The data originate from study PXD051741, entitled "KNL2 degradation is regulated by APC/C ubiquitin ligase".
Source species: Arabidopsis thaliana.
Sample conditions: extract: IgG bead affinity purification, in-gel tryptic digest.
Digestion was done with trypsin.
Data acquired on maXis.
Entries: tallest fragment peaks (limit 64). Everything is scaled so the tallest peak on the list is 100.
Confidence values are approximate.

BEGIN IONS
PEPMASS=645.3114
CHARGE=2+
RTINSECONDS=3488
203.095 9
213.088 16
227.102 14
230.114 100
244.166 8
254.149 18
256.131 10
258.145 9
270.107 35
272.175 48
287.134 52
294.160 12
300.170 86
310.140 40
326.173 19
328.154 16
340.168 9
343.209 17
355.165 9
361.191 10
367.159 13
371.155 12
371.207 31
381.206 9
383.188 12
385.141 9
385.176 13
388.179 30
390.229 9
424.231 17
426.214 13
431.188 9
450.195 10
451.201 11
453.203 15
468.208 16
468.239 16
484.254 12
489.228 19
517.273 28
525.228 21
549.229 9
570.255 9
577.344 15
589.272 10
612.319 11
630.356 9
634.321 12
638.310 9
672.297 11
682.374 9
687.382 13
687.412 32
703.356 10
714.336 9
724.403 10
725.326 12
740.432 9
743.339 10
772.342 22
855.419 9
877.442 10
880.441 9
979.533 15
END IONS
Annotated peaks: {"y2-NH3": 213.088, "int(PE)": 227.102, "y2": 230.114, "int(TGP)": 256.131, "y3-NH3": 270.107, "a2": 272.175, "y3": 287.134, "b2": 300.170, "a3": 343.209, "y4-NH3": 371.155, "b3": 371.207, "y4": 388.179, "int(FGPE)": 431.188, "y5": 489.228, "y8": 772.342}
Candidates, best first: {"IWAFGPETTGPN": "firm, 99%"}
Mods: none | Chemical formula: C60H84N14O18 | Monoisotopic mass: 1288.6088 Da | Mass error: -0.4 ppm | Explained intensity: 44% | Species: Arabidopsis thaliana | Termini: one end was not made by the enzyme